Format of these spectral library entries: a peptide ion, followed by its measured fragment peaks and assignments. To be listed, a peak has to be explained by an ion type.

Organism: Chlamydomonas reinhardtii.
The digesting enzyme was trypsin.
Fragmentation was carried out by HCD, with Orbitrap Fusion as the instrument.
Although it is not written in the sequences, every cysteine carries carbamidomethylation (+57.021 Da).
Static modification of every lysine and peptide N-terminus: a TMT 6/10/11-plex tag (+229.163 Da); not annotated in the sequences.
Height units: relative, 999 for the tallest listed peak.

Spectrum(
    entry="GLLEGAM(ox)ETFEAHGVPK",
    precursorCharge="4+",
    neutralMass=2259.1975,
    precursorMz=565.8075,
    peak_list=[(102.055,216,"imm(E)"),(120.080,285,"imm(F)"),(230.170,227,"cleaved tag"),(376.276,999,"y1"),(400.278,104,"b2"),(473.329,445,"y2"),(474.770,163,"y7-H2O++"),(513.365,149,"b3"),(607.842,133,"y9++"),(629.423,167,"y4"),(642.398,110,"b4"),(699.429,364,"b5"),(752.444,99,"b6-H2O"),(770.464,166,"b6"),(948.541,123,"y7-H2O"),(1147.608,199,"b9")]
)
How sure: 0.99

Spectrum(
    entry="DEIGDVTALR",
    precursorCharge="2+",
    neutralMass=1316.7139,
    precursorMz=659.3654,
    peak_list=[(158.093,65,"y1-NH3"),(175.119,497,"y1"),(230.170,469,"cleaved tag"),(271.175,115,"y2-NH3"),(342.213,62,"y3-NH3"),(345.197,202,"b1"),(443.262,53,"y4-NH3"),(446.249,89,"a2"),(474.242,257,"b2"),(559.357,762,"y5"),(587.322,130,"b3"),(644.350,72,"b4"),(731.404,205,"y7"),(759.373,999,"b5"),(844.491,230,"y8"),(858.439,230,"b6"),(941.493,126,"b7-H2O"),(955.522,60,"y9-H2O"),(959.490,188,"b7"),(973.530,234,"y9"),(1002.531,55,"a8"),(1012.520,91,"b8-H2O"),(1030.528,325,"b8"),(1143.597,214,"b9")]
)
How sure: 0.99

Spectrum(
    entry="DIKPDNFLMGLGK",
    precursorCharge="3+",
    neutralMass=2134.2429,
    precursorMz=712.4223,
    peak_list=[(120.080,85,"imm(F)"),(230.171,335,"cleaved tag"),(345.197,172,"b1"),(376.276,201,"y1"),(408.275,147,"b3++"),(433.297,353,"y2"),(514.314,999,"b5++"),(546.382,139,"y3"),(571.334,271,"b6++"),(603.405,596,"y4"),(644.870,623,"b7++"),(701.410,572,"b8++"),(706.420,60,"parent-H2O+++"),(706.749,299,"parent-NH3+++"),(734.444,533,"y5"),(795.447,327,"b10++"),(815.540,88,"b3"),(847.531,173,"y6"),(851.983,83,"b11++"),(896.034,106,"y12++"),(994.595,60,"y7"),(1108.640,461,"y8"),(1320.720,167,"y10")]
)
How sure: 0.99

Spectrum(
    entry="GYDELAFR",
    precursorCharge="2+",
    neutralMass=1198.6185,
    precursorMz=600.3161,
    peak_list=[(120.081,418,"imm(F)"),(136.076,401,"imm(Y)"),(158.091,196,"y1-NH3"),(175.119,862,"y1"),(230.171,999,"cleaved tag"),(305.162,250,"y2-NH3"),(506.313,261,"y4"),(565.284,673,"b3"),(591.318,255,"parent-H2O++"),(591.810,174,"parent-NH3++"),(635.354,681,"y5"),(694.327,657,"b4"),(807.412,525,"b5"),(878.450,789,"b6")]
)
How sure: 0.99

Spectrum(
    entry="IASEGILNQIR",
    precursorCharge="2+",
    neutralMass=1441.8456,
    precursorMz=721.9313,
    peak_list=[(158.092,36,"y1-NH3"),(175.119,272,"y1"),(228.134,32,"int(LN)"),(230.170,614,"cleaved tag"),(243.109,64,"int(NQ)"),(271.177,68,"y2-NH3"),(288.204,28,"y2"),(315.260,310,"a1"),(343.254,440,"b1"),(356.194,42,"int(LNQ)"),(386.299,43,"a2"),(414.291,217,"b2"),(416.262,35,"y3"),(501.322,90,"b3"),(513.280,64,"y4-NH3"),(530.303,52,"y4"),(602.375,51,"a4"),(612.357,38,"b4-H2O"),(626.368,40,"y5-NH3"),(630.368,187,"b4"),(643.394,87,"y5"),(687.389,289,"b5"),(712.932,148,"parent-H2O++"),(713.425,252,"parent-NH3++"),(756.467,27,"y6"),(772.481,126,"a6"),(800.474,542,"b6"),(813.497,364,"y7"),(913.556,285,"b7"),(942.534,127,"y8"),(1027.602,190,"b8"),(1029.572,389,"y9"),(1083.586,43,"y10-NH3"),(1100.608,999,"y10"),(1127.661,33,"a9"),(1155.662,205,"b9")]
)
How sure: 0.99